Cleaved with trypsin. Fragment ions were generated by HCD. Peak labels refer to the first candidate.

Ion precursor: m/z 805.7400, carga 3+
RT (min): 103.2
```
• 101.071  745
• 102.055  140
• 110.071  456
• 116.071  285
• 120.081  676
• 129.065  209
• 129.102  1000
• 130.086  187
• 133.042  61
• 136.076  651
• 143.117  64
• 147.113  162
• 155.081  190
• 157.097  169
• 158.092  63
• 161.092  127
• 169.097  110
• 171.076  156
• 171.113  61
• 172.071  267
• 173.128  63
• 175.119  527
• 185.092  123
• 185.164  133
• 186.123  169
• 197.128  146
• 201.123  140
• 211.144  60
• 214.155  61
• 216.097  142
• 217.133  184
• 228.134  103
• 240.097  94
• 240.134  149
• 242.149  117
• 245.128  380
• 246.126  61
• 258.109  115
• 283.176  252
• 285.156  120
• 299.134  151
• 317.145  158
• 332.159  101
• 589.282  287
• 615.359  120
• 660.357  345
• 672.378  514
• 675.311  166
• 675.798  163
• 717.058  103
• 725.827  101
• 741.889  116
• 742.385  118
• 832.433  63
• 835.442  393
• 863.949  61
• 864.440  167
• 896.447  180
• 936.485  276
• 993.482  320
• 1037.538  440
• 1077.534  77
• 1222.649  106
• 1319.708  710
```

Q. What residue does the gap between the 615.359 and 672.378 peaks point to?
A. A gap of 57.019 fits glycine (G), residue mass 57.021.

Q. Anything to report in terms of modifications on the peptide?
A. No, nothing to report.

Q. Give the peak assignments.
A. 101.07 -> Q immonium; 120.08 -> F immonium; 129.07 -> internal GA; 136.08 -> Y immonium; 143.12 -> internal LG-CO; 155.08 -> internal PG; 157.10 -> internal SP-CO; 158.09 -> y1-NH3; 161.09 -> a2; 171.08 -> b2-H2O; 171.11 -> internal LG; 175.12 -> y1; 185.09 -> internal SP; 186.12 -> internal GK; 214.16 -> internal QL-CO; 216.10 -> internal SQ; 217.13 -> internal PF-CO; 242.15 -> internal QL; 245.13 -> internal PF; 283.18 -> internal PGK; 285.16 -> internal AAAA; 299.13 -> b3-H2O; 317.15 -> b3; 332.16 -> internal SPF; 615.36 -> y7; 660.36 -> y14++; 672.38 -> y8; 741.89 -> y15++; 742.39 -> y15++ iso1; 835.44 -> y9; 863.95 -> y17++; 936.49 -> y10; 993.48 -> y20++; 1037.54 -> y11; 1222.65 -> y13; 1319.71 -> y14

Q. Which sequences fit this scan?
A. TSQLGDSPFYPGKTTYGGAAAAVR (almost certain)

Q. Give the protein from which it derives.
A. Nuclear pore complex protein Nup153 (NUP153, P49790), residues 251 to 274.

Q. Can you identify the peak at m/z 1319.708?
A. It is y14 at m/z 1319.708: the last 14 residues (PGKTTYGGAAAAVR), charge 1+.

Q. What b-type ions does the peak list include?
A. b3.